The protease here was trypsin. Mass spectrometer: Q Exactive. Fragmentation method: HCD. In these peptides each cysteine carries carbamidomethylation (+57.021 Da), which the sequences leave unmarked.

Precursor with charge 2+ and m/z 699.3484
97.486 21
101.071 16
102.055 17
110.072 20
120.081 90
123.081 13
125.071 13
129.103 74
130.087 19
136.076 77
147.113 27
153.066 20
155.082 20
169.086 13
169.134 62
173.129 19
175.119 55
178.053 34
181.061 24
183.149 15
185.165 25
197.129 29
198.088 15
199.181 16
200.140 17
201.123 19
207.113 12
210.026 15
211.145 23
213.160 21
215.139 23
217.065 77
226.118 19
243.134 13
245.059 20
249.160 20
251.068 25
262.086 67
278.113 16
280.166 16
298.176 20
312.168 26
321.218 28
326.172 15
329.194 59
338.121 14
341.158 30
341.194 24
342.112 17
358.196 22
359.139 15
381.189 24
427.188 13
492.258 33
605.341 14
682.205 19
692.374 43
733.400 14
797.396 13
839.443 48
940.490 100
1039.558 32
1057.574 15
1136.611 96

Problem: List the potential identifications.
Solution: M(+15.99)NPVTFTVYPGR, secure, 99%

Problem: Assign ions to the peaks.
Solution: 175.119: y1; 329.194: y3; 492.258: y4; 692.374: y6; 839.443: y7; 940.490: y8; 1039.558: y9; 1136.611: y10; 262.086: b2; 359.139: b3; 312.168: y3-NH3; 198.088: b2-CH4SO; 245.059: b2-NH3; 342.112: b3-NH3; 155.082: internal PG; 169.134: internal PV-CO; 173.129: internal VT-CO; 197.129: internal PV; 201.123: internal VT; 280.166: internal PVT-H2O; 298.176: internal PVT; 120.081: imm F; 136.076: imm Y

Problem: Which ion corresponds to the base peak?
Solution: The signal at m/z 940.490 is annotated y8: the last 8 residues (TFTVYPGR), charge 1+.